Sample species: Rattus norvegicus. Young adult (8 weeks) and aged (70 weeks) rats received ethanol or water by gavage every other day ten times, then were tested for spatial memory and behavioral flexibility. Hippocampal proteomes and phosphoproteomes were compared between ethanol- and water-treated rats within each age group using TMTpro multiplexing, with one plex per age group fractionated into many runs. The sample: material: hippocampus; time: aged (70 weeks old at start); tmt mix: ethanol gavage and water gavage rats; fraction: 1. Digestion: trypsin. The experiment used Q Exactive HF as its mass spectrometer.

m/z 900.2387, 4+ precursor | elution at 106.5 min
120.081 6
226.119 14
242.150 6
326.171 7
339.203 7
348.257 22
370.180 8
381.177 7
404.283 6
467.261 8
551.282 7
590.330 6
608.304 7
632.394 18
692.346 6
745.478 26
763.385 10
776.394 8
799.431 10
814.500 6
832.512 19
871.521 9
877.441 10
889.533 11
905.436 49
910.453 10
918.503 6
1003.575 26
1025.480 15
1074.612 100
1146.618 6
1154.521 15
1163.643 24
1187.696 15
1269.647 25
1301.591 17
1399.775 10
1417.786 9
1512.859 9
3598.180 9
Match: [+304.2071]-VLDLSGNALETLPPGEGLGPAEPPGLPQLQSLN (0.90)
Mods: a TMTpro tag on the N-terminus; Precursor error: -0.1 ppm; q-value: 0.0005; Peptide ends: one end was not made by the enzyme
Peak identities: PQ internal = 226.119, QL internal = 242.150, LPQ internal = 339.203, PPGE internal = 381.177, b1 = 404.283, PQLQ internal = 467.261, PPGEGL internal = 551.282, PPGLPQ internal = 590.330, b3 = 632.394, b4 = 745.478, y7 = 799.431, b5-H2O = 814.500, b5 = 832.512, b6-H2O = 871.521, b6 = 889.533, b7 = 1003.575, b8 = 1074.612, y11-NH3 = 1146.618, y11 = 1163.643, b9 = 1187.696, b11-H2O = 1399.775, b11 = 1417.786, b12-H2O = 1512.859